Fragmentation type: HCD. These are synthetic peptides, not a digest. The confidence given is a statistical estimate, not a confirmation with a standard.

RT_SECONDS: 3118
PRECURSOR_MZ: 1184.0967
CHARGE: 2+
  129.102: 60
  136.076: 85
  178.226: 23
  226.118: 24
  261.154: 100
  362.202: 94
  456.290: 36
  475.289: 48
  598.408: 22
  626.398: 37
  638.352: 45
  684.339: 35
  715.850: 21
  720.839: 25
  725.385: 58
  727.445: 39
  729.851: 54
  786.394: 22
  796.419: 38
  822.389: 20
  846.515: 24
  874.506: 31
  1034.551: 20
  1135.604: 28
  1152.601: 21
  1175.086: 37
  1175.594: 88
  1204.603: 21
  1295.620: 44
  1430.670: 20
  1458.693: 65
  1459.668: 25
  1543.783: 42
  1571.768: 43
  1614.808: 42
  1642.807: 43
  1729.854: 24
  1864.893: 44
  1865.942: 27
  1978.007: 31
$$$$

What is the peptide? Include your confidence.
RSLVGLTFC[Carbamidomethyl]TC[Carbamidomethyl]YLASYLTNK
Confidence in the match: confident

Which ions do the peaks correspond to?
ion	m/z
y1-H2O	129.102
Y immonium	136.076
y2	261.154
y3	362.202
b4	456.290
y4	475.289
a6	598.408
b6	626.398
y5	638.352
b12-H2O^2	720.839
y6	725.385
b7	727.445
b12^2	729.851
b13^2	786.394
y7	796.419
a8	846.515
b8	874.506
b9	1034.551
b10	1135.604
parent-H2O^2	1175.086
parent-NH3^2	1175.594
b11	1295.620
b12	1458.693
a13	1543.783
b13	1571.768
a14	1614.808
b14	1642.807
b15	1729.854

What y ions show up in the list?
y2, y3, y4, y5, y6 and y7.

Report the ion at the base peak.
What appears at m/z 261.154 is y2, namely the last 2 residues (NK), charge 1+.